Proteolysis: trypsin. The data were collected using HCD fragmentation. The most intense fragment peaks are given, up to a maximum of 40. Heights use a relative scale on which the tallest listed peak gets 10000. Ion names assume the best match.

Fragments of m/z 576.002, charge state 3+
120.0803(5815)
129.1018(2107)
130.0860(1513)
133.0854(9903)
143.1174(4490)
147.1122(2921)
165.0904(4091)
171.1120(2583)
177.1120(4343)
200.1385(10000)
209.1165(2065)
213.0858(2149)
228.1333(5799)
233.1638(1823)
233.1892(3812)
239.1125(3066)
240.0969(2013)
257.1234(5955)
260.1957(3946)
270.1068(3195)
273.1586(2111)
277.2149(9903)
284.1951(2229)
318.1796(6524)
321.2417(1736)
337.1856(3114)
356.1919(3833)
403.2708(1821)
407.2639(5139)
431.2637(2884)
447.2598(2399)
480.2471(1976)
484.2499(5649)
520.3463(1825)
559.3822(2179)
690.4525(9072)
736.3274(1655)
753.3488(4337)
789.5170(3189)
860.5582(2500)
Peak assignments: y1 +K (147.1122), y2 +L (260.1957), y3 +F (407.2639), y4 +I (520.3463), y6 +LG (690.4525), y7 +V (789.5170), y8 +A (860.5582), b2 +[Carbamidomethyl]-AV (228.1333), b3 +Q (356.1919), b4 +Q (484.2499), b7 +PDG (753.3488), y1-H2O (129.1018), y1-NH3 (130.0860), b7-NH3 (736.3274), a2 (200.1385), internal GL-CO (143.1174), internal GL (171.1120), internal PD (213.0858), internal QQ (257.1234), internal PDG (270.1068), internal LAV (284.1951), internal GIF (318.1796), internal LGIF (431.2637), imm. F (120.0803)
Potential peptides:
* [Carbamidomethyl]-AVQQPDGLAVLGIFLK (0.75)
* something else (0.25)